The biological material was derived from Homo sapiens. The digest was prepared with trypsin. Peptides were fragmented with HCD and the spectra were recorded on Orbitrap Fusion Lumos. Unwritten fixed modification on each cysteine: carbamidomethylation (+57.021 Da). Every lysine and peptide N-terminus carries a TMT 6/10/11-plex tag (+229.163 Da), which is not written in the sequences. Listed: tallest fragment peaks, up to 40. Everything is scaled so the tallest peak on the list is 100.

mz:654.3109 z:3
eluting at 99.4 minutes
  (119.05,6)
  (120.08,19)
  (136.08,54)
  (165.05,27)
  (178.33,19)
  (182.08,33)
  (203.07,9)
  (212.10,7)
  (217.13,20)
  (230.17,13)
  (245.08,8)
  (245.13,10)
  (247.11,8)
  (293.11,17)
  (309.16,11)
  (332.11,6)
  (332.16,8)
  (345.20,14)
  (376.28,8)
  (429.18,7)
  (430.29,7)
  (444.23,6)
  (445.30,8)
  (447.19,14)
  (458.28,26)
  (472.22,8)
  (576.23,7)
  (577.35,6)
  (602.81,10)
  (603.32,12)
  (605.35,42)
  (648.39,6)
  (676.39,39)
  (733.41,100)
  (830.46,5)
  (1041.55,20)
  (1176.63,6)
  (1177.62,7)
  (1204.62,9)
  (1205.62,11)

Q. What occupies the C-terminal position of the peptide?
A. Tyrosine, i.e. Y.

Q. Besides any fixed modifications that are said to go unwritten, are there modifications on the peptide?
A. No, none.

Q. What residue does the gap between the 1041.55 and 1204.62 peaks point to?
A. The spacing of 163.07 matches tyrosine (Y), whose residue mass is 163.06.

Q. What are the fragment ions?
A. 182.08: y1+ +Y; 345.20: b1+ +D; 458.28: b2+ +I; 605.35: b3+ +F; 676.39: b4+ +A; 733.41: b5+ +G; 830.46: b6+ +P; 1041.55: b8+ +PN; 1204.62: b9+ +Y; 293.11: y2-H2O+; 430.29: a2+; 577.35: a3+; 648.39: a4+; 1176.63: a9+; 203.07: int(SD); 212.10: int(PN); 217.13: int(PF-CO); 245.08: int(DE); 245.13: int(PF); 309.16: int(PPN); 332.16: int(PFS); 447.19: int(PFSD); 472.22: int(PPNY); 576.23: int(PFSDE); 120.08: Imm-F; 136.08: Imm-Y; 230.17: cleaved tag; 1177.62: a9+ 13C; 1205.62: b9+ 13C

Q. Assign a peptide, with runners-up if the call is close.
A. DIFAGPPNYPFSDEY
Confidence in the match: high
Other contenders: none found